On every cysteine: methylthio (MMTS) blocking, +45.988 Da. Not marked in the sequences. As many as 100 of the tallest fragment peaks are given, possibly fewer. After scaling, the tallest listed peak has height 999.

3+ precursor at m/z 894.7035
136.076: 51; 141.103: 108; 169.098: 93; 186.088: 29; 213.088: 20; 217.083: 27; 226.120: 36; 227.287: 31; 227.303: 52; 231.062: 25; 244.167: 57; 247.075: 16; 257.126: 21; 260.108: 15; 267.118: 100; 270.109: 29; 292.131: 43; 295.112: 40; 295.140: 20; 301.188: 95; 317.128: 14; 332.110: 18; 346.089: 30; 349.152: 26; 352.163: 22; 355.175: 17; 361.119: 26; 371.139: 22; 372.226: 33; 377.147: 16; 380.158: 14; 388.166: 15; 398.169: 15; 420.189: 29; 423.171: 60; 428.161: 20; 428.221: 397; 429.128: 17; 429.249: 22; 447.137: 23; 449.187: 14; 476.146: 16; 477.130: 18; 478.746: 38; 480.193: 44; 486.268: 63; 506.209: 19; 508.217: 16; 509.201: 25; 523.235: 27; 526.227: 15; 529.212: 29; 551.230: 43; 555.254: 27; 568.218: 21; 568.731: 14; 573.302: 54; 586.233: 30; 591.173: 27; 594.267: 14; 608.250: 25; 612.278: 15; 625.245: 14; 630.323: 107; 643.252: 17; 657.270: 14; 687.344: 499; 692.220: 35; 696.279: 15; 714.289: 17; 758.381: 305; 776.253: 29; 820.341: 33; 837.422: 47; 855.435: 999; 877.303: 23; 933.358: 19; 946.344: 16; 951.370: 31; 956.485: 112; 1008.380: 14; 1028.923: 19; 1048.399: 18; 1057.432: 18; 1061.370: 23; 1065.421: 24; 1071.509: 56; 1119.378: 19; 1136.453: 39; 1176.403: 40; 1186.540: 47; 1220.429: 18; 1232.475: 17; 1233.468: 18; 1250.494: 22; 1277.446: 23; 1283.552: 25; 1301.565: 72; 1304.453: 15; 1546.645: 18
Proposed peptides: {"MYQGAGPDMGGAGGMDDDTPAGGSGGAGPK": "99%"}
Modified residues: none; Theoretical neutral mass: 2681.0792 Da; Mass error: +3.5 ppm; Share of listed intensity explained: 83%; Precursor neutral mass: 2681.089 Da; Stretches of unproven order: M1-Y2, P7-M9, P29-K30
Annotation:
- Imm-Y, 136.076
- int PA-CO, 141.103
- int PA, 169.098
- int QG, 186.088
- int PD, 213.088
- int DT, 217.083
- int AGP, 226.120
- int DD, 231.062
- y2, 244.167
- int DM, 247.075
- int QGA, 257.126
- a2, 267.118
- int GPD, 270.109
- int YQ, 292.131
- b2, 295.112
- y3, 301.188
- int MGGA, 317.128
- int DDT, 332.110
- int DDD, 346.089
- int YQG, 349.152
- int DMGG, 361.119
- y4, 372.226
- int YQGA, 420.189
- b3, 423.171
- y11++, 428.221
- y5, 429.249
- int DDDT, 447.137
- int MDDD, 477.130
- y12++, 478.746
- b4, 480.193
- y6, 486.268
- a5, 523.235
- int PDMGGA, 529.212
- b5, 551.230
- y7, 573.302
- b6, 608.250
- y8, 630.323
- y9, 687.344
- y10, 758.381
- y11-H2O, 837.422
- y11, 855.435
- b9-H2O, 933.358
- b9, 951.370
- y12, 956.485
- y24-H2O++, 1028.923
- b11-NH3, 1048.399
- y25-H2O++, 1057.432
- b11, 1065.421
- y13, 1071.509
- b12, 1136.453
- y14, 1186.540
- b14-H2O, 1232.475
- b14-NH3, 1233.468
- b14, 1250.494
- y15-H2O, 1283.552
- y15, 1301.565
- y18, 1546.645

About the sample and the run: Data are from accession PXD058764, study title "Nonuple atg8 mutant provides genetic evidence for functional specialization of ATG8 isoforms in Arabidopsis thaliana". Taxonomy: Arabidopsis thaliana. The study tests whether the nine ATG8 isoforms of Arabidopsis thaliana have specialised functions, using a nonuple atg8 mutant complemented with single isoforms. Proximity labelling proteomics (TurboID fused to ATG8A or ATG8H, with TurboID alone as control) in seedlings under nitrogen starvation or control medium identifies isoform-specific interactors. The sample: strain: Col-0; material: seedlings, 7-day-old; extract: streptavidin pull-down of biotinylated proteins, on-bead trypsin digest. The proteins underwent trypsin digestion. Acquired on Orbitrap Exploris 480 with HCD.